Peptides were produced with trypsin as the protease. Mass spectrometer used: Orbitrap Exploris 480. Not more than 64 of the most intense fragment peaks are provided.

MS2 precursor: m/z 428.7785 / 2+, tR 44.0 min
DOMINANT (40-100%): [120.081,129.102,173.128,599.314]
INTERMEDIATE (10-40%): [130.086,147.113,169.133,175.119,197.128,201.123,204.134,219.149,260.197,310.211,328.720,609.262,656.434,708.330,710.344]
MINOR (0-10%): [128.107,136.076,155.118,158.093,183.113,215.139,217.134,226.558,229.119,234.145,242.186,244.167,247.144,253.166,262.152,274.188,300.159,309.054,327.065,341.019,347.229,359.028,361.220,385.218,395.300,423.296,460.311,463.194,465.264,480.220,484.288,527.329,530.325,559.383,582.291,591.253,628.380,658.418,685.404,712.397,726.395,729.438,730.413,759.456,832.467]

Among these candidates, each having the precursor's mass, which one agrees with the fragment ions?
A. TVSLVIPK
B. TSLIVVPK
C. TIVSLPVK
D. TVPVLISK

D
The matched b and y ions number 5 for A, 2 for B, 2 for C and 8 for D.

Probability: 0.99
Matched peaks: y1 at 147.113; y2 at 234.145; y3 at 347.229; y4 at 460.311; y5 at 559.383; y6 at 656.434; y6++ at 328.720; b2 at 201.123; y1-H2O at 129.102; y1-NH3 at 130.086; b2-H2O at 183.113; a2 at 173.128; int. PVL at 310.211; int. PVLI at 423.296